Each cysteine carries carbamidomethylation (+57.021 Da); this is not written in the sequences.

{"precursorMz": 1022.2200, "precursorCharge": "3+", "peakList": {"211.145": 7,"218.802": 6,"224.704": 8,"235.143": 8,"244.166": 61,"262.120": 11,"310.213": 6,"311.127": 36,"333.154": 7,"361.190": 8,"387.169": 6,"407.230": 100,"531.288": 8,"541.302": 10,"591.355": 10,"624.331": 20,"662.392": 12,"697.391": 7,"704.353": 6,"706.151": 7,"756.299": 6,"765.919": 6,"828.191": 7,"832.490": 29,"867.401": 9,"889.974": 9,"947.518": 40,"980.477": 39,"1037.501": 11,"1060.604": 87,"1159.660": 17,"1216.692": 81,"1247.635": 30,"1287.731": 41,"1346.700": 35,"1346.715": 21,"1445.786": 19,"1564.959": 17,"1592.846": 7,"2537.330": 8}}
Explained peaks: {"y2 +PK": 244.166, "y3 +Y": 407.230, "y5 +AI": 591.355, "y6 +A": 662.392, "y8 +GL": 832.490, "y9 +D": 947.518, "y10 +I": 1060.604, "y11 +V": 1159.660, "y12 +G": 1216.692, "y13 +A": 1287.731, "b8": 867.401, "b9 +L": 980.477, "b10 +G": 1037.501, "b12 +PI": 1247.635, "b13 +V": 1346.715, "b14 +V": 1445.786, "b15 +F": 1592.846, "a2": 235.143, "internal PI": 211.145, "internal FN": 262.120, "internal PIV": 310.213, "internal FGQ": 333.154}
Best candidate: VYSGFGQQLGPIVVFNAAGVIDGLAAIYPK
Confidence: high
Elemental formula: C145H222N34O39
Theoretical neutral mass: 3063.6433 Da
Precursor mass error: -1.7 ppm
Explained intensity: 76%
Precursor neutral mass: 3063.638 Da

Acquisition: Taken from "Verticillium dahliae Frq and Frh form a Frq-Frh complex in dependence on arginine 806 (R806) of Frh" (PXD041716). The origin of the sample is Verticillium dahliae JR2. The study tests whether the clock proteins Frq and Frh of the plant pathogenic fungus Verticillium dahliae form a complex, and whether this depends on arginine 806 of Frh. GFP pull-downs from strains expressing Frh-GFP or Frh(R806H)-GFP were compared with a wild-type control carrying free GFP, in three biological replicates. Recorded for this sample: strain: JR2; material: mycelium; medium: simulated xylem medium; time: 2 days; extract: GFP pull-down eluate. enzyme=trypsin. The mass spectrometer was Q Exactive HF. The peak lists were processed by MaxQuant, which moves fragments of known charge to their 1+ m/z.